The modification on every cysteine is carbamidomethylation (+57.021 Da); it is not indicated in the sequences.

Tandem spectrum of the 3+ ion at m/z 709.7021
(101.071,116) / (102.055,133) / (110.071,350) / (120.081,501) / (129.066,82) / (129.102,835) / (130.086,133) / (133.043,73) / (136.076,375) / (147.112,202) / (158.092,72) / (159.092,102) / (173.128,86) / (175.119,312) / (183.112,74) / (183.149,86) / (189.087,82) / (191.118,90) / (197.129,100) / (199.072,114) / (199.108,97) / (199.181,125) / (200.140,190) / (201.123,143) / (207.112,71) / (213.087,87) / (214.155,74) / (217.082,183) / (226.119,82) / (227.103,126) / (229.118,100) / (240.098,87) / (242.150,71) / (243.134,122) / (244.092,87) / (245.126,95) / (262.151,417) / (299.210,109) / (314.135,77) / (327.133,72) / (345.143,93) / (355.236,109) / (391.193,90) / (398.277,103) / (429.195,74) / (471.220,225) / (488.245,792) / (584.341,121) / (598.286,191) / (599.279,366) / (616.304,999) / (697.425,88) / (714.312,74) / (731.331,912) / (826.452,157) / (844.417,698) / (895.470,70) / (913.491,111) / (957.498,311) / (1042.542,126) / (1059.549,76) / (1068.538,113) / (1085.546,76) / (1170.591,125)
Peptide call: AKVVADLESEQLLDQPESR, 0.99
Formula: C90H151N25O34; Calculated mass: 2126.0855 Da; Mass error: -0.5 ppm; Cleavages seen: 15 of 18; Observed mass: 2126.084 Da
Fragment matches:
175.119: y1
262.151: y2
391.193: y3
488.245: y4
616.304: y5
731.331: y6
844.417: y7
957.498: y8
1085.546: y9
200.140: b2
299.210: b3
398.277: b4
584.341: b6
697.425: b7
913.491: b9
1042.542: b10
1170.591: b11
158.092: y1-NH3
245.126: y2-NH3
471.220: y4-NH3
598.286: y5-H2O
599.279: y5-NH3
714.312: y6-NH3
1068.538: y9-NH3
183.112: b2-NH3
189.087: internal ES-CO
199.072: internal ES-H2O
199.108: internal PE-CO
201.123: internal DL-CO
214.155: internal QL-CO
217.082: internal ES
226.119: internal QP
227.103: internal PE
229.118: internal DL
242.150: internal QL
243.134: internal LE
244.092: internal DQ
314.135: internal PES
327.133: internal SEQ-H2O
345.143: internal SEQ
355.236: internal QLL
429.195: internal ADLE
101.071: imm(Q)
102.055: imm(E)

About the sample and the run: Sample details: run type: standard. The experiment used HCD for fragmentation. The peptides are synthetic standards.